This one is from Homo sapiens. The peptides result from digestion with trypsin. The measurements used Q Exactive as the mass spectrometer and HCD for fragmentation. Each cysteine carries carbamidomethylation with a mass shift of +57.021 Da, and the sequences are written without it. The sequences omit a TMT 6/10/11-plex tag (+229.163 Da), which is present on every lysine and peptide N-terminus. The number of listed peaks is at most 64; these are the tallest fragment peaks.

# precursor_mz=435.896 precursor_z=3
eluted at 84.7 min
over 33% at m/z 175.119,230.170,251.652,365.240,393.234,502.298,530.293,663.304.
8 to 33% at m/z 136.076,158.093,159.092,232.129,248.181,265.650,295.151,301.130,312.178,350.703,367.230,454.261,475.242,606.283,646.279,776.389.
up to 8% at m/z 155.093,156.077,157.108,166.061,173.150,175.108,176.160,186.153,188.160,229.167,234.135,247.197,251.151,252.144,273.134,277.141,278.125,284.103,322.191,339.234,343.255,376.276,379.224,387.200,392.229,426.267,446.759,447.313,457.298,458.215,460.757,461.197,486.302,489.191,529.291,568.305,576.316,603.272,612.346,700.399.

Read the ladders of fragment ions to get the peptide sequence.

Taking the precursor at m/z 435.896 with its charge of 3+, we get a neutral mass of 1304.666 Da.

y ladder, starting at 19.018 for water plus a proton, read from the C-terminus:
y1 175.119: +156.101 = R
y2 312.178: +137.059 = H
y3 475.242: +163.064 = Y
y4 606.283: +131.041 = M
y5 663.304: +57.021 = G
y6 776.389: +113.085 = L/I
Subtracting the last y ion from MH+: 529.28 = perhaps H + Y, or N + W, after taking off the terminal +229.16 (order unknown)

The b ladder begins at 1.007 (a proton) and is read from the N-terminus:
b1 393.234: +392.227 = Y with the terminal +229.16
b2 530.293: +137.059 = H
b4 700.399: +170.106 = perhaps A + V, or G + L/I (order unknown)

Result: YHLGMYHR, 1304.665 Da (calculated). These steps cannot tell L from I.

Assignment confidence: confident, 99%
Annotation: 393.234 is b1 | 230.170 is cleaved tag | 530.293 is b2 | 663.304 is y5 | 175.119 is y1 | 365.240 is a1 | 502.298 is a2 | 475.242 is y3 | 265.650 is b2(2+) | 350.703 is b4(2+) | 136.076 is immonium Y | 295.151 is y2-NH3 | 606.283 is y4 | 312.178 is y2 | 301.130 is YH internal | 776.389 is y6 | 158.093 is y1-NH3 | 646.279 is y5-NH3 | 700.399 is b4 | 273.134 is YH-CO internal | 489.191 is GMYH internal | 458.215 is y3-NH3 | 251.151 is HL internal | 322.191 is b3(2+) | 157.108 is y1-H2O